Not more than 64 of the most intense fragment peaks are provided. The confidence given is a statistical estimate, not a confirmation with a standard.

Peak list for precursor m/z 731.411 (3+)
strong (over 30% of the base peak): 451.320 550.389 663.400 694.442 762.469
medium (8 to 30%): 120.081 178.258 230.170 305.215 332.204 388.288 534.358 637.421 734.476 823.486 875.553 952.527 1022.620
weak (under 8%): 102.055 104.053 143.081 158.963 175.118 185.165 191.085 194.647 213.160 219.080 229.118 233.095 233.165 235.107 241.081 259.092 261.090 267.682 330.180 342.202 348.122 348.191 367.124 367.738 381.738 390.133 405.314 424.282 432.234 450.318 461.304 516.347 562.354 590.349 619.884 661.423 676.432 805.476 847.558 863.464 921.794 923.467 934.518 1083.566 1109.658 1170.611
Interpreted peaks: 451.32: y1+ +K(tmtpro), 550.39: y2+ +V, 637.42: y3+ +S, 694.44: y4+ +G, 823.49: y5+ +E, 952.53: y6+ +E, 1083.57: y7+ +M, 534.36: b2+ +TK(tmtpro), 267.68: b2++, 663.40: b3+ +E, 332.20: b3++, 762.47: b4+ +V, 381.74: b4++, 875.55: b5+ +I, 1022.62: b6+ +F, 1109.66: b7+ +S, 676.43: y4-H2O+, 805.48: y5-H2O+, 934.52: y6-H2O+, 516.35: b2-H2O+, 734.48: a4+, 847.56: a5+, 185.17: int(VI-CO), 191.09: int(SM-CO), 213.16: int(VI), 219.08: int(SM), 229.12: int(EV), 233.10: int(ME-CO), 235.11: int(FS), 241.08: int(EE-H2O), 259.09: int(EE), 261.09: int(ME), 330.18: int(IFS-H2O), 342.20: int(EVI), 348.12: int(SME), 348.19: int(IFS), 390.13: int(MEE), 562.35: int(K(tmtpro)E), 661.42: int(K(tmtpro)EV), 102.06: imm(E), 104.05: imm(M), 120.08: imm(F), 305.22: whole tag
Sequence: TK(tmtpro)EVIFSMEEGSVK(tmtpro), probability 0.99
Modifications: a TMTpro tag on K2 and a TMTpro tag on K14
Calculated monoisotopic mass: 2191.2056 Da
Bonds covered: 12 of 13
Protein match: Echinoderm microtubule-associated protein-like 2 (Eml2, Q7TNG5)
Position in protein: 9-22
Protein's organism: Mus musculus
Order not fixed by the main ion series: T1-K2

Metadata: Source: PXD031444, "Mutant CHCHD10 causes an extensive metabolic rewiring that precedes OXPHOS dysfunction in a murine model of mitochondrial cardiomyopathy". The sample comes from Mus musculus. Recorded for this sample: material: heart. The enzyme used for digestion was trypsin. Spectra from Orbitrap Fusion Lumos, fragmentation method HCD.